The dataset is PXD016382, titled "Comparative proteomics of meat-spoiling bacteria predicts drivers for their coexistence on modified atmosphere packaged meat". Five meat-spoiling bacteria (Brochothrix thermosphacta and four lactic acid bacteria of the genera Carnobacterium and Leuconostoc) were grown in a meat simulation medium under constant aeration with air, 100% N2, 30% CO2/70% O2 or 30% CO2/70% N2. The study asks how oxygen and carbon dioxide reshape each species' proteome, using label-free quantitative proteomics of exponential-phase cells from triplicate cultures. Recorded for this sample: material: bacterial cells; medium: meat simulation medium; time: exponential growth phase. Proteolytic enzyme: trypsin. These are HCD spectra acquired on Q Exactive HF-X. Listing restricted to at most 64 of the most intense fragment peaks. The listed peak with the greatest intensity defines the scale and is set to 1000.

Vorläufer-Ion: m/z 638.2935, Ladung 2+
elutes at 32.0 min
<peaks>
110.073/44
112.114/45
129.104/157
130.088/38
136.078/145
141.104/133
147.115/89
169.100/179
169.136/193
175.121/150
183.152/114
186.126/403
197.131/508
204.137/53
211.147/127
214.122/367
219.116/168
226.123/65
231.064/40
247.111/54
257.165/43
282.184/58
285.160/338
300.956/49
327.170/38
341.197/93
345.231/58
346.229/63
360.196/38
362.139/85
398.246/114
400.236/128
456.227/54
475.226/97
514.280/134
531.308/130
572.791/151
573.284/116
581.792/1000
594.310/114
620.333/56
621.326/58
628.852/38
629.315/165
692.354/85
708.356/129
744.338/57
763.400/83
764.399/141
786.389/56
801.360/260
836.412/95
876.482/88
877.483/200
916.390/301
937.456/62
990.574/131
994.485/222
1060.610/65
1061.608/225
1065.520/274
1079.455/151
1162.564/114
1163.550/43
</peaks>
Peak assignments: 175.121 is y1 +R; 400.236 is y3 +PQ; 514.280 is y4 +N; 629.315 is y5 +D; 744.338 is y6 +D; 801.360 is y7 +G; 916.390 is y8 +D; 1079.455 is y9 +Y; 197.131 is b2 +[Delta:H(2)C(2)]-LG; 360.196 is b3 +Y; 475.226 is b4 +D; 112.114 is a1; 169.136 is a2; 136.078 is Imm-Y
Sequence: [Delta:H(2)C(2)]-LGYDGDDNPQR [strong]
Theoretical neutral mass: 1274.5527 Da
From protein: Component of an iron-sulfur oxidase (lutB, A0A1D2KNF7)
Protein positions: 175-185
Species: Brochothrix thermosphacta